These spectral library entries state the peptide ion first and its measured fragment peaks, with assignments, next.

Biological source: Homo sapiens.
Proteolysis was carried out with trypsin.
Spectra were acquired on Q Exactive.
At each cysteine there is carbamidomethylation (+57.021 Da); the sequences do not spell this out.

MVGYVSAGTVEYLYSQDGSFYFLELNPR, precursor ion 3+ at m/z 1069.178
231.116: 31 (b2)
255.145: 47 (y2-NH3)
272.172: 89 (y2)
288.138: 48 (b3)
321.163: 22
369.182: 37
386.216: 83 (y3)
423.205: 57 (a4)
441.810: 25
445.197: 22
451.202: 37 (b4)
499.300: 68 (y4)
550.273: 27 (b5)
551.761: 24
628.345: 63 (y5)
677.907: 27
741.425: 62 (y6)
770.339: 30
888.496: 100 (y7)
979.037: 32
1051.556: 99 (y8)
1198.616: 45 (y9)
1285.650: 44 (y10)
1342.671: 40 (y11)
1343.689: 53
1457.720: 44 (y12)
2980.867: 39
Match confidence: 0.99